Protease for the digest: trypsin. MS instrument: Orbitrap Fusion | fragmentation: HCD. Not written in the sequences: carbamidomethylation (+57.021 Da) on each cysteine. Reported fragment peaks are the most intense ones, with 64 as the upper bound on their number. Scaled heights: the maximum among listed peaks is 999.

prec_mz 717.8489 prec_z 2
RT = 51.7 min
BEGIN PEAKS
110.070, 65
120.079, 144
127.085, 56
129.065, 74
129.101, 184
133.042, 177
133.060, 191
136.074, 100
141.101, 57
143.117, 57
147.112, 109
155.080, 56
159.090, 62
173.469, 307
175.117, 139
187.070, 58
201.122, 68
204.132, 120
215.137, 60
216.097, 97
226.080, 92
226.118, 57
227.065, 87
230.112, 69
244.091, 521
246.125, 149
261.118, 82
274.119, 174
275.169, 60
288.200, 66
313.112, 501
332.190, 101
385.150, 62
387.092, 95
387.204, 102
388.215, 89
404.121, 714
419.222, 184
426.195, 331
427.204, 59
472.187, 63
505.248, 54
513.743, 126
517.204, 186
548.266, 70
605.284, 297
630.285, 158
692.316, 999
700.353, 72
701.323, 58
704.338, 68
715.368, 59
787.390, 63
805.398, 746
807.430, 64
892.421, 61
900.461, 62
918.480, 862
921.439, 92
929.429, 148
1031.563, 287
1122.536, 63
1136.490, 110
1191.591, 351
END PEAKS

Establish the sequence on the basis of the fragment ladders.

Precursor neutral mass is 1433.683 Da (m/z 717.8489, charge state 2+).

The y-ion series, read from the C-terminus, with a start of 19.018 (water plus a proton):
y1 147.112: +128.094 = K
y2 204.132: +57.020 = G
y3 275.169: +71.037 = A
y4 332.190: +57.021 = G
y5 419.222: +87.032 = S
y6 548.266: +129.044 = E
y7 605.284: +57.018 = G
y8 692.316: +87.032 = S
y9 805.398: +113.082 = L/I
y10 918.480: +113.082 = L/I
y11 1031.563: +113.083 = L/I
y12 1191.591: +160.028 = C(+57.02)
Remainder from the last y ion to MH+: 243.10 = a gap that may be D + Q, or E + N, or G + W (this step gives no order)

Series: b; read from: N-terminus; start: a proton (1.007):
b2 244.091: +243.084 = a gap that may be D + Q, or E + N, or G + W (this step gives no order)
b3 404.121: +160.030 = C(+57.02)
b4 517.204: +113.083 = L/I
b5 630.285: +113.081 = L/I

Reading, N- to C-terminus: [243.084 Da]CLLLSGESGAGK (unresolved stretches are given as masses). L is written for L/I.

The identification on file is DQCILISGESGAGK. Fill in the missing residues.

243.084: DQ, 243.086 by calculation
Total: 1433.682 Da calculated, 1433.683 Da from the precursor.

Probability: 99%
Peak labels: 692.316 y8 | 918.480 y10 | 805.398 y9 | 404.121 b3 | 244.091 b2 | 1191.591 y12 | 605.284 y7 | 1031.563 y11 | 517.204 b4 | 129.101 y1-H2O | 419.222 y5 | 133.042 immonium C(cam) | 274.119 internal CI | 630.285 b5 | 246.125 internal CI-CO | 204.132 y2 | 147.112 y1 | 387.204 internal CIL | 332.190 y4 | 216.097 a2 | 387.092 b3-NH3 | 226.080 b2-H2O | 227.065 b2-NH3 | 129.065 internal GA | 548.266 y6 | 201.122 internal IS | 787.390 y9-H2O | 275.169 y3 | 187.070 internal GE